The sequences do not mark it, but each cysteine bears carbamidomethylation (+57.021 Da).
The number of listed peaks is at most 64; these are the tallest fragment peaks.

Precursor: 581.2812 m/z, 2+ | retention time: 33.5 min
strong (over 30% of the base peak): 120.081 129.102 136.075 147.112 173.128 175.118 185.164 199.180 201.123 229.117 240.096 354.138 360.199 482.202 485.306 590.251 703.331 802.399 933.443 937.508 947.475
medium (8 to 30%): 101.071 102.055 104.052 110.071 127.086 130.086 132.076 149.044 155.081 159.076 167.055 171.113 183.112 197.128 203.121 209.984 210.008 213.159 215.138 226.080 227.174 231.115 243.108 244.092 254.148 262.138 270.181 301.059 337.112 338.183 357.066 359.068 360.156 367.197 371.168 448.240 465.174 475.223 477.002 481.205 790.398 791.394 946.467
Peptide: VEMVLDDGQR 99%
Elemental formula: C47H80N14O18S; Error: -1.5 ppm; Cleavages seen: 7 of 9; Residues whose order the peaks leave open: V1-E2, G8-Q9
Labelled peaks: 229.117 = b2+ | 703.331 = y6+ | 201.123 = a2+ | 933.443 = y8+ | 175.118 = y1+ | 802.399 = y7+ | 590.251 = y5+ | 360.199 = y3+ | 475.223 = y4+ | 101.071 = Imm-Q | 360.156 = b3+ | 102.055 = Imm-E | 104.052 = Imm-M

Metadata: Proteolysis: trypsin. Instrument: Q Exactive HF-X.